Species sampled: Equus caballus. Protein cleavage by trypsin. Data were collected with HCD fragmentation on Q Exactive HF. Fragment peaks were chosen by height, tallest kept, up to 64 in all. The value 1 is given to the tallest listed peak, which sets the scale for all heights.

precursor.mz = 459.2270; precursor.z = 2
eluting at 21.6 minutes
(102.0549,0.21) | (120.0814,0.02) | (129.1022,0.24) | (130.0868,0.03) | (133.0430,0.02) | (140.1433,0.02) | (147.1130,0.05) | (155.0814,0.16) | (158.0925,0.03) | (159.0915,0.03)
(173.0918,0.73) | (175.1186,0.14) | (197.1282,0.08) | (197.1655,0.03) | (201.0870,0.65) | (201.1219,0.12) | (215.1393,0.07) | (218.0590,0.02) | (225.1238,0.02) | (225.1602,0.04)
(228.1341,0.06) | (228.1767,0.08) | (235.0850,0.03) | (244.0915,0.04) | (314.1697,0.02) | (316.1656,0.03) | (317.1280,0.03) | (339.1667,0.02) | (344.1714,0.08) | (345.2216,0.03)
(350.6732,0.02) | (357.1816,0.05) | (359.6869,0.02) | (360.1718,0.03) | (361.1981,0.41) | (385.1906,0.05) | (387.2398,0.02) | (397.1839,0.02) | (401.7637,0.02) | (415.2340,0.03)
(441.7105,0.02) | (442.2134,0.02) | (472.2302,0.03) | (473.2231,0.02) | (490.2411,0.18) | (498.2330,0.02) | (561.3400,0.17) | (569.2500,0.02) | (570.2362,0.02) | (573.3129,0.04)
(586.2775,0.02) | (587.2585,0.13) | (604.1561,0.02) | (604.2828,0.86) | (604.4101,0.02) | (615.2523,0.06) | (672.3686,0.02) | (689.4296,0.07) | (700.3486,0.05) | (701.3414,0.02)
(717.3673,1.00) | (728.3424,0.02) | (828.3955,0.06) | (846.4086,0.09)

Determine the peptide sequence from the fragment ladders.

From precursor m/z 459.2270 and charge 2+, the neutral mass comes to 916.439 Da.

y ladder, starting at 19.018 for water plus a proton, read from the C-terminus:
y1 175.1186: +156.1008 = R
y2 361.1981: +186.0795 = W
y3 490.2411: +129.0430 = E
y4 604.2828: +114.0417 = N
y5 717.3673: +113.0845 = L/I
y6 846.4086: +129.0413 = E
Spacing between the final y ion and MH+: 71.04 = A

Beginning at a proton (1.007), read the b ions from the N-terminus:
b2 201.0870: +200.0797 = maybe A + E; order not shown
b3 314.1697: +113.0827 = L/I

AEINEWR is the matched peptide, and its calculated mass is 916.440 Da. The masses do not tell L from I, so that choice is not read from the ladders.

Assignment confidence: almost certain
Assigned peaks: 102.0549 -> E immonium, 158.0925 -> y1-NH3, 159.0915 -> W immonium, 173.0918 -> a2, 175.1186 -> y1, 201.0870 -> b2, 228.1341 -> internal IN, 244.0915 -> internal NE, 314.1697 -> b3, 344.1714 -> y2-NH3, 350.6732 -> y5-NH3++, 361.1981 -> y2, 472.2302 -> y3-H2O, 490.2411 -> y3, 586.2775 -> y4-H2O, 587.2585 -> y4-NH3, 604.2828 -> y4, 717.3673 -> y5, 828.3955 -> y6-H2O, 846.4086 -> y6